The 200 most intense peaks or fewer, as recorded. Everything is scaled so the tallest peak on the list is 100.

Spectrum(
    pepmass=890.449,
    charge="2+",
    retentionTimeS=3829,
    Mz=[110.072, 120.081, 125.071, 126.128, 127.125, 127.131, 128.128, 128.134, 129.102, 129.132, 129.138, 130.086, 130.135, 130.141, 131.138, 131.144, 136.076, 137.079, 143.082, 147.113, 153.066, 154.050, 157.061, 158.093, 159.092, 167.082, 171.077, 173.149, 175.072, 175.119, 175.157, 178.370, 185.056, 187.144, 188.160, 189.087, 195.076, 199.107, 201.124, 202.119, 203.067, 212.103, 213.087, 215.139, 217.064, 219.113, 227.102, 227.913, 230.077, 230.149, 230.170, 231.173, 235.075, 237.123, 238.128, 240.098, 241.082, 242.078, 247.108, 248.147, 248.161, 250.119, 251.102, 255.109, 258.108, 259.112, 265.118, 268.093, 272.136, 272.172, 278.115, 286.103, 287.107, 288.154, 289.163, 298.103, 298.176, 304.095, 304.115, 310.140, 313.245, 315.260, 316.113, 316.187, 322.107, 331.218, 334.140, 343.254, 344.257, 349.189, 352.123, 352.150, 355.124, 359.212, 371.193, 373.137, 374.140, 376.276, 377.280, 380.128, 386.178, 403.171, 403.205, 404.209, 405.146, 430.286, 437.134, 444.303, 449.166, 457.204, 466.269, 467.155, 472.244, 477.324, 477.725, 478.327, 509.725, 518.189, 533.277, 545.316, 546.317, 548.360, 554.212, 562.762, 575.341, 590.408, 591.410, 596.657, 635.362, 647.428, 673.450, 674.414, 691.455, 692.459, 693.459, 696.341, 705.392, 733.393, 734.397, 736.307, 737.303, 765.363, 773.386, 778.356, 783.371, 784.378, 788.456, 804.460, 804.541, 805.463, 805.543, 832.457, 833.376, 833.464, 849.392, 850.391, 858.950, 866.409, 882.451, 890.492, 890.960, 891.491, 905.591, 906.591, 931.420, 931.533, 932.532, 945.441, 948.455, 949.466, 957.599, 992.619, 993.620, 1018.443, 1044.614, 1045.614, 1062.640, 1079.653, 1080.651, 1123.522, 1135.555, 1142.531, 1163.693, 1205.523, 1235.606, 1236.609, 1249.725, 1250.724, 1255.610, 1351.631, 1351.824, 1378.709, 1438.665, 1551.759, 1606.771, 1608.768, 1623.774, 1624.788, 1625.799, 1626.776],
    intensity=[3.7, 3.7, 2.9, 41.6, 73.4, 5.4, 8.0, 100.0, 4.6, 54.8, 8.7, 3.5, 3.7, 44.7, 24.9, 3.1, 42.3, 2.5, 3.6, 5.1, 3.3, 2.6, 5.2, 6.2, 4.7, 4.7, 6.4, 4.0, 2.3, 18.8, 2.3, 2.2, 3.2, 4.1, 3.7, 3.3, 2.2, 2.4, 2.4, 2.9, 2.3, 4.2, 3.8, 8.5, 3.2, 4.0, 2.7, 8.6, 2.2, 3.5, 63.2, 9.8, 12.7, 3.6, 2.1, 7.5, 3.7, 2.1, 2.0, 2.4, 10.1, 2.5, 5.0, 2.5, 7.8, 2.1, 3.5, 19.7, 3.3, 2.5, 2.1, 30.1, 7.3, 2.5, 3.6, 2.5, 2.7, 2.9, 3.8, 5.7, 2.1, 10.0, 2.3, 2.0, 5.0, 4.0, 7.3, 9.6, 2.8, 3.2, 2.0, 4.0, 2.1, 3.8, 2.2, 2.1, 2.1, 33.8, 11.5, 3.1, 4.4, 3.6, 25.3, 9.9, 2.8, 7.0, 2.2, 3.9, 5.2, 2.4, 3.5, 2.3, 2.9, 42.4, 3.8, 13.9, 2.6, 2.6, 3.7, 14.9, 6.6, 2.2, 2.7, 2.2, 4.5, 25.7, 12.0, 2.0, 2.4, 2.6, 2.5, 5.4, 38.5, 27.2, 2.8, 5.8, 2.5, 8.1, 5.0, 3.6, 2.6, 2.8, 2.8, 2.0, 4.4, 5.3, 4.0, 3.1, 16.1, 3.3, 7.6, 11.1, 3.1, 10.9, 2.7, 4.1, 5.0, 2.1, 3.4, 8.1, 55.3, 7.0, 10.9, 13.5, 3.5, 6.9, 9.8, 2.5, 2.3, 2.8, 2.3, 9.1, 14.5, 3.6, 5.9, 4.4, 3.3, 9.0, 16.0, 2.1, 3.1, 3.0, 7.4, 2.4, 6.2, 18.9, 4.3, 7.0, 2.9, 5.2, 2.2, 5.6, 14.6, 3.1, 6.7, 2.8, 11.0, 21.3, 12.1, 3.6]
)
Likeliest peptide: DSTYSM(+15.99)SSTLTLTK(+229.16) (99%)
Modifications: oxidation on M6 and a TMT 6/10/11-plex tag on K14
Molecular formula: C72[13C]4H127N16[15N]O29S
Calculated monoisotopic mass: 1778.8811 Da
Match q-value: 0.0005
Observed mass: 1778.883 Da
Peak labels: 126.128 (tag reporter), 127.125 (tag reporter), 127.131 (tag reporter), 128.128 (tag reporter), 128.134 (tag reporter), 129.132 (tag reporter), 129.138 (tag reporter), 130.135 (tag reporter), 130.141 (tag reporter), 131.138 (tag reporter), 131.144 (tag reporter), 136.076 (imm Y), 137.079 (imm Y M+1), 175.072 (a2), 185.056 (b2-H2O), 203.067 (b2), 230.170 (cleaved tag), 231.173 (cleaved tag M+1), 286.103 (b3-H2O), 287.107 (b3-H2O M+1), 298.176 (internal-TLT-H2O), 304.095 (internal-SM(+15.99)S-H2O), 304.115 (b3), 316.187 (internal-TLT), 322.107 (internal-SM(+15.99)S), 334.140 (internal-STY-H2O), 352.150 (internal-STY), 376.276 (y1), 377.280 (y1 M+1), 449.166 (b4-H2O), 477.324 (y2), 478.327 (y2 M+1), 554.212 (b5), 590.408 (y3), 591.410 (y3 M+1), 673.450 (y4-H2O), 691.455 (y4), 692.459 (y4 M+1), 693.459 (y4 M+2), 804.541 (y5), 805.543 (y5 M+1), 905.591 (y6), 992.619 (y7), 1079.653 (y8), 1249.725 (y10-CH4SO)

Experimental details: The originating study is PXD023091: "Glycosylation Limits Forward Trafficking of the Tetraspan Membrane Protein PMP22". The analysed material came from Homo sapiens. The digest was prepared with trypsin. Fragmentation mode: HCD.